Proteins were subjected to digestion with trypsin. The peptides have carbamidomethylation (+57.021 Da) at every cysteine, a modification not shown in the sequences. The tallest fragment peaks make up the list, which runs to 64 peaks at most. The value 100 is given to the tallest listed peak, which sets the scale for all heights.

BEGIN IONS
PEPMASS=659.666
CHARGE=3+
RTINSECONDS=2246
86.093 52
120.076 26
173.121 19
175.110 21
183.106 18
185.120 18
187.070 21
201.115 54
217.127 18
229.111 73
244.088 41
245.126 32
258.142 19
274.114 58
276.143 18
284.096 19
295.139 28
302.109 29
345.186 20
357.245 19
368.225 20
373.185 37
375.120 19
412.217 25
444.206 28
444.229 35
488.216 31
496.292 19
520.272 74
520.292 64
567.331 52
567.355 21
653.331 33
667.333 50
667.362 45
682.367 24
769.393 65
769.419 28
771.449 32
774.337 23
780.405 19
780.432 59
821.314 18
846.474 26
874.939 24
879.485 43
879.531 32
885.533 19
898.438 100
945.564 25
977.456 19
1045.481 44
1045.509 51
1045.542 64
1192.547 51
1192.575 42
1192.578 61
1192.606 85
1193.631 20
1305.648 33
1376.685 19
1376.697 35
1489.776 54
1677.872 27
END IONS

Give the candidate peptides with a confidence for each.
LDAGMLAIFFESDAHALR, 99%

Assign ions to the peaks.
488.216	b5+
496.292	y4+
567.331	y5+
653.331	y11++
682.367	y6+
769.393	y7+
874.939	y16++
898.438	y8+
1045.509	y9+
1192.575	y10+
1305.648	y11+
1376.697	y12+
1489.776	y13+

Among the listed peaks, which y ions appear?
y4, y5, y6, y7, y8, y9, y10, y11, y12, y13 and y16.

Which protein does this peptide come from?
DUF386 family protein (HGK51_02125, A0ABD7CCD8, Helicobacter pylori), residues 131 to 148 (other genes whose proteins hold it: 5).